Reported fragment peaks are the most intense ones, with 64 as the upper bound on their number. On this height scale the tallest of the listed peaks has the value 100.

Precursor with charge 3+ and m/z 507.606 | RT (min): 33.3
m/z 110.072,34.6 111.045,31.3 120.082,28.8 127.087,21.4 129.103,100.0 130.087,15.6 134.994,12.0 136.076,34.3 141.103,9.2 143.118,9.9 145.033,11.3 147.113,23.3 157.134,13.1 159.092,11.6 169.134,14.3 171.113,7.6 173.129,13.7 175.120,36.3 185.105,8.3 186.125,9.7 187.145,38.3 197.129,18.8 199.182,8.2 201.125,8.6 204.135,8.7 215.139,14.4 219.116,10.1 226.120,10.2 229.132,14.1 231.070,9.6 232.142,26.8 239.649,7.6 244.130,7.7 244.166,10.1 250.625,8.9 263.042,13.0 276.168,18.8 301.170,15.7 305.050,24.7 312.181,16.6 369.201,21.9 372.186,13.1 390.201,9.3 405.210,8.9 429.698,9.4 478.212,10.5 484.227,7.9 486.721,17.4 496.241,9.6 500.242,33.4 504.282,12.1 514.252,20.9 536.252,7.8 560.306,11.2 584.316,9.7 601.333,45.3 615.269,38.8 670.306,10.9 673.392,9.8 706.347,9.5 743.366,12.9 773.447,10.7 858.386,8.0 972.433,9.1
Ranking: {"YEKGEVITPVETR": 0.99}
Mods: none; Theoretical neutral mass: 1519.7882 Da; Intensity explained: 17%; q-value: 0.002
Fragment matches: 601.333 y5+; 175.120 y1+; 136.076 imm(Y); 276.168 y2+; 301.170 y5++; 504.282 y4+; 706.347 b6+; 405.210 y3+; 244.130 y4-NH3++

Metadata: The study covers Candidatus Kuenenia stuttgartensis and Candidatus Brocadia sapporoensis. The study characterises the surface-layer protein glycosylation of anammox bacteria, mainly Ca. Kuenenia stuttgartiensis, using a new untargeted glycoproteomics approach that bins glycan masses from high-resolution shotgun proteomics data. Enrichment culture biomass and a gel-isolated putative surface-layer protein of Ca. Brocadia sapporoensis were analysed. Recorded for this sample: material: enrichment culture biomass. Proteins were digested with trypsin. The mass spectrometer used was Q Exactive, with HCD as the fragmentation method.